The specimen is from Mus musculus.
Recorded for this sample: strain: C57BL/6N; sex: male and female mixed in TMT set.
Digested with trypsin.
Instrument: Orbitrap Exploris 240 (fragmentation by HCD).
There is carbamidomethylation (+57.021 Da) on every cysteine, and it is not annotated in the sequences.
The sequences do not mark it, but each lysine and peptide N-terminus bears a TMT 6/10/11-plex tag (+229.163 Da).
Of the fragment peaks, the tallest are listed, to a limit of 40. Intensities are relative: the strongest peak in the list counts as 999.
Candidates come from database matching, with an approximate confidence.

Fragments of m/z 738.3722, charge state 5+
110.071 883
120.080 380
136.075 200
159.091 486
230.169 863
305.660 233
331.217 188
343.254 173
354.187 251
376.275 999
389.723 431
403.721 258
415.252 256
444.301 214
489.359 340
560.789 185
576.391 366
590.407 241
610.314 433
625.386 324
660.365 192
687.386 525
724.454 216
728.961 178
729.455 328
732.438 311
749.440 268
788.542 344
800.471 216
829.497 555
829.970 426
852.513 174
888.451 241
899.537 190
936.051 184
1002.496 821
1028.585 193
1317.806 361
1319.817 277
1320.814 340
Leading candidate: GHEGPVWQVAWAHPMYGNILASCSYDRK (confidence 90%)
Calculated monoisotopic mass: 3686.8281 Da
Mass error: -0.9 ppm
Share of listed intensity explained: 42%
Source protein: Protein SEC13 homolog (Sec13, Q9D1M0)
Protein positions: 55-82
Stretches of unproven order: G1-G4, W7-Q8, V9-H13, P14-M15, Y16-R27
What each peak is: imm(H) (110.071); imm(Y) (136.075); imm(W) (159.091); cleaved tag (230.169); b4²⁺ (305.660); b5²⁺ (354.187); y1 (376.275); b6²⁺ (403.721); b8²⁺ (560.789); b4 (610.314); y13²⁺ (888.451); y15²⁺ (1002.496)